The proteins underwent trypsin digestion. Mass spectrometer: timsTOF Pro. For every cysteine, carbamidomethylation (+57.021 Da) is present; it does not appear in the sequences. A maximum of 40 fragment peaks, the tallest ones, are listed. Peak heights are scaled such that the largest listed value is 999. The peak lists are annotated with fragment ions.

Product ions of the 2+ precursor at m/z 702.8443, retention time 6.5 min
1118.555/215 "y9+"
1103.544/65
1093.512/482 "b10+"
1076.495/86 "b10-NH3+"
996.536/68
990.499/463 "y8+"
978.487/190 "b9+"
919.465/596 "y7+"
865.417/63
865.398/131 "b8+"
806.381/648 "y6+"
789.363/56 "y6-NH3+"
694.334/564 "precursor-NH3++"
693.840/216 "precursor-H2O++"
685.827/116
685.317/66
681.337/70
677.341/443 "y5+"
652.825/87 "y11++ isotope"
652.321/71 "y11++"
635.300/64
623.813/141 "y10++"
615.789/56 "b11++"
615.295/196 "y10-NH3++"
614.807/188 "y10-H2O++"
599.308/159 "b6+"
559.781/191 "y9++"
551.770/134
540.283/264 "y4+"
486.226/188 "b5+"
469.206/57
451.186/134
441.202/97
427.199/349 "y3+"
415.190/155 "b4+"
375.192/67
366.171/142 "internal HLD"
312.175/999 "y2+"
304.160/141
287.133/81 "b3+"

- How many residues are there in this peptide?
  The peptide has 12 residues.

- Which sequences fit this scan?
  #1 TGQQALEHLDHR, probability 99%

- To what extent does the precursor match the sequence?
  The calculated m/z comes out at 702.8526, for an error of -11.8 ppm.

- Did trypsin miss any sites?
  The peptide contains none.

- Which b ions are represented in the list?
  b3, b4, b5, b6, b8, b9, b10 and b11.

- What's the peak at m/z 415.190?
  That peak, m/z 415.190, is b4+: the first 4 residues (TGQQ), charge 1+.